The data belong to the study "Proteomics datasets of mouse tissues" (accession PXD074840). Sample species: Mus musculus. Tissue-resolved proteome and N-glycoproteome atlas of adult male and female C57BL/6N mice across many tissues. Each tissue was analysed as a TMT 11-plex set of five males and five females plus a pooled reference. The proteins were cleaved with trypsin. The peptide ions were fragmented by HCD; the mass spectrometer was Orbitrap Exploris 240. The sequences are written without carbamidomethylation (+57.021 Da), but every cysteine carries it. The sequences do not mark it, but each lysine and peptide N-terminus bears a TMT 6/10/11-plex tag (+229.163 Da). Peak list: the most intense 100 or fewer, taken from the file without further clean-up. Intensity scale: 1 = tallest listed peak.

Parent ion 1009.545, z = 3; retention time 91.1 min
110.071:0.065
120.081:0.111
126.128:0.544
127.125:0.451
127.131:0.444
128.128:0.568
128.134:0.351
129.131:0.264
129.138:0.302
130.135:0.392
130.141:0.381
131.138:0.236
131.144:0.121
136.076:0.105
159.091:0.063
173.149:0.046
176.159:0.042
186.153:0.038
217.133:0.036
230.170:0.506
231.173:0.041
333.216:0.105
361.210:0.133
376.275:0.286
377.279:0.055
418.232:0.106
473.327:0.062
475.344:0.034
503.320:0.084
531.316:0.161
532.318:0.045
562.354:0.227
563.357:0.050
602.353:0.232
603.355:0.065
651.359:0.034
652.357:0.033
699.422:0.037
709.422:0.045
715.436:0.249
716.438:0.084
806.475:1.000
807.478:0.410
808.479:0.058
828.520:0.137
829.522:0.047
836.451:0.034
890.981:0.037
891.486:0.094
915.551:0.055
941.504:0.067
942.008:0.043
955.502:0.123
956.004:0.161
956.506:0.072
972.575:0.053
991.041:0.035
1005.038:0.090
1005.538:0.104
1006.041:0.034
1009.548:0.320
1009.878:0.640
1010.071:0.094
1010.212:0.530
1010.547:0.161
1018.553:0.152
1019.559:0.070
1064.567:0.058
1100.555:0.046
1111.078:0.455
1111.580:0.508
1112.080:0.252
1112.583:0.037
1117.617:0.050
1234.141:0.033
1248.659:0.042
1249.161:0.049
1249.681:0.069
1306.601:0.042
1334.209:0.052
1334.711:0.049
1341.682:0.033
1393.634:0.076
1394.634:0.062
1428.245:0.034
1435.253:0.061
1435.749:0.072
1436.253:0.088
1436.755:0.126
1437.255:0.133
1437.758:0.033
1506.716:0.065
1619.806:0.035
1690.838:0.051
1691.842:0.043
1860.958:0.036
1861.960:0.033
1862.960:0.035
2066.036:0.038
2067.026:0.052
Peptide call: MGLALISGYNLFRDEVPDPFWK
Reliability: 0.99
Molecular formula: C137[13C]8H218N30[15N]2O36S
Calculated mass: 3025.6141 Da
Explained intensity: 85%
Precursor neutral mass: 3025.613 Da
Order not fixed by the main ion series: Y9-N10, L11-D14, P17-D18
Peak assignments: immonium F at 120.081; reporter ion at 126.128; reporter ion at 127.125; reporter ion at 127.131; reporter ion at 128.128; reporter ion at 128.134; reporter ion at 129.131; reporter ion at 129.138; reporter ion at 130.135; reporter ion at 130.141; reporter ion at 131.138; reporter ion at 131.144; immonium Y at 136.076; immonium W at 159.091; tag ion at 230.170; tag ion isotope at 231.173; a1 at 333.216; b1 at 361.210; y1 at 376.275; y1 isotope at 377.279; b2 at 418.232; a3 at 503.320; b3 at 531.316; b3 isotope at 532.318; y2 at 562.354; y2 isotope at 563.357; b4 at 602.353; b4 isotope at 603.355; y3 at 709.422; b5 at 715.436; b5 isotope at 716.438; y4 at 806.475; y4 isotope at 807.478; y4 2nd isotope at 808.479; b6 at 828.520; b6 isotope at 829.522; b14 2+ at 890.981; b7 at 915.551; b15 2+ at 955.502; b15 2+ isotope at 956.004; b15 2+ 2nd isotope at 956.506; b8 at 972.575; b16 2+ at 1005.038; b16 2+ isotope at 1005.538; b16 2+ 2nd isotope at 1006.041; precursor 3+ at 1009.548; precursor 3+ isotope at 1009.878; precursor 3+ 2nd isotope at 1010.212; precursor 3+ 3rd isotope at 1010.547; y6 at 1018.553; y6 isotope at 1019.559; b18 2+ at 1111.078; b18 2+ isotope at 1111.580; b18 2+ 2nd isotope at 1112.080; b18 2+ 3rd isotope at 1112.583; y7 at 1117.617; y19 2+ at 1248.659; y19 2+ isotope at 1249.161; b10 at 1249.681